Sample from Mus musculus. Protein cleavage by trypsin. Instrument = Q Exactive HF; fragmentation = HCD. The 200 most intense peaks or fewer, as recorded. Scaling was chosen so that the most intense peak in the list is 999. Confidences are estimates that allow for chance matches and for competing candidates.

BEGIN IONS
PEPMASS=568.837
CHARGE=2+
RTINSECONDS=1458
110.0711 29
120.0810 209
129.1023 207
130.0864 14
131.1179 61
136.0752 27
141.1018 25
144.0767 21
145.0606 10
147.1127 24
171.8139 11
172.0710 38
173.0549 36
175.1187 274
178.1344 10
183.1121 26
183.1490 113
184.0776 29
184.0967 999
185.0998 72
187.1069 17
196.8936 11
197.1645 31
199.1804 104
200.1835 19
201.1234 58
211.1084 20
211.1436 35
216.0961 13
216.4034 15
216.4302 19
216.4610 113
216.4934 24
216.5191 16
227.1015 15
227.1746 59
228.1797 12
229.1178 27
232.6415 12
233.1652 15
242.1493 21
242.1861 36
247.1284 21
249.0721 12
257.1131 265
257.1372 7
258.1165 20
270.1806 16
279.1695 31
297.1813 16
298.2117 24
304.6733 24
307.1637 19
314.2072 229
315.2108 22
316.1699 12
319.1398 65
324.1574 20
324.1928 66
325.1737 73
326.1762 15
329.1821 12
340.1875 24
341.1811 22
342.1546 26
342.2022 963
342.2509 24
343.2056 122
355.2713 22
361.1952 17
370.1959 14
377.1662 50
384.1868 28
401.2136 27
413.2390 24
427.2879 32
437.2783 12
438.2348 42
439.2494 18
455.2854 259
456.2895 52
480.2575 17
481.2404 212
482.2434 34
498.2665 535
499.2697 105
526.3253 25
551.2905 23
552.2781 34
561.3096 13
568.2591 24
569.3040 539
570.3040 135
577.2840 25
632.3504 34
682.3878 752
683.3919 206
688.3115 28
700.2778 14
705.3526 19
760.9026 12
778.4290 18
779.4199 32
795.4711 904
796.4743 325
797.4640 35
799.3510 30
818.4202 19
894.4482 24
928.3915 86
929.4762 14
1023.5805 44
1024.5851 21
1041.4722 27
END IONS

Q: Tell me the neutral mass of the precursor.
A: 1135.659 Da = 2 × (m/z − 1.00728).

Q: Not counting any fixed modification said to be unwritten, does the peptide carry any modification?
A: Yes, this peptide carries succinylation on K2.

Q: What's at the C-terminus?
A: Arginine, R.

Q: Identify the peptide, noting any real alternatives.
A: IK(+100.02)IIAPPER (confidence 0.99)

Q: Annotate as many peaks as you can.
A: 175.12: y1, 199.18: int II-CO, 200.18: int II-CO+i, 227.10: int PE, 227.17: int II, 228.18: int II+i, 298.21: int IIA, 314.21: a2, 315.21: a2+i, 324.16: int PPE, 324.19: b2-H2O, 325.17: b2-NH3, 326.18: b2-NH3+i, 342.20: b2, 343.21: b2+i, 384.19: y3-NH3, 401.21: y3, 427.29: a3, 437.28: b3-H2O, 455.29: b3, 456.29: b3+i, 480.26: y4-H2O, 481.24: y4-NH3, 482.24: y4-NH3+i, 498.27: y4, 499.27: y4+i, 526.33: int K(+100.02)IIA, 551.29: y5-H2O, 552.28: y5-NH3, 682.39: y6, 683.39: y6+i, 795.47: y7, 796.47: y7+i, 1023.58: y8, 1024.59: y8+i

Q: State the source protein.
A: Actin, cytoplasmic 2 (Actg1, P63260), residues 327 to 335 (other genes whose proteins hold it: 6).

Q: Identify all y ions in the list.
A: y1, y3, y4, y6, y7 and y8.